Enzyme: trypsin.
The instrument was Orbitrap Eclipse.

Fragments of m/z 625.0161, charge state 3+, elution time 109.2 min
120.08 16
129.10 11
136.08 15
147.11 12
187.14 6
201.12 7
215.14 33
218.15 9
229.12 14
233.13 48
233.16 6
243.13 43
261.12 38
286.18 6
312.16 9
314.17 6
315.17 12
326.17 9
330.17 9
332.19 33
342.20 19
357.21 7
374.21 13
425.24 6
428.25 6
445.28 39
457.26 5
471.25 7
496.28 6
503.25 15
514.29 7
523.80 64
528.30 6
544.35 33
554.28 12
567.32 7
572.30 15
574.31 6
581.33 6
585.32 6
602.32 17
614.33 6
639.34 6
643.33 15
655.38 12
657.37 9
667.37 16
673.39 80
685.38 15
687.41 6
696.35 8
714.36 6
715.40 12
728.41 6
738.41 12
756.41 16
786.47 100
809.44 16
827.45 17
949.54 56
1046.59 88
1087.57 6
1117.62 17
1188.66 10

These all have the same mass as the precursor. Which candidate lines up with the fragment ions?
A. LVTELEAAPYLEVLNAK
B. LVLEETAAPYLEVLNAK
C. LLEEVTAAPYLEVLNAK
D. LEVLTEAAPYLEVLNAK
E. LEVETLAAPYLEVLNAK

Choice E (LEVETLAAPYLEVLNAK).

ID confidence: confident
Peak assignments: 129.10 y1-H2O | 136.08 immonium Y | 147.11 y1 | 201.12 y2-NH3 | 215.14 a2 | 218.15 y2 | 229.12 int(EV) | 233.13 int(PY-CO) | 243.13 b2 | 261.12 int(PY) | 286.18 int(TLA) | 312.16 int(VET-H2O) | 315.17 y3-NH3 | 330.17 int(VET) | 332.19 y3 | 342.20 b3 | 357.21 int(TLAA) | 374.21 int(PYL) | 428.25 y4-NH3 | 445.28 y4 | 471.25 b4 | 503.25 int(PYLE) | 523.80 y9++ | 544.35 y5 | 554.28 b5-H2O | 572.30 b5 | 602.32 int(PYLEV) | 655.38 y6-H2O | 667.37 b6-H2O | 673.39 y6 | 685.38 b6 | 715.40 int(PYLEVL) | 738.41 b7-H2O | 756.41 b7 | 786.47 y7 | 809.44 b8-H2O | 827.45 b8 | 949.54 y8 | 1046.59 y9 | 1087.57 b10 | 1117.62 y10 | 1188.66 y11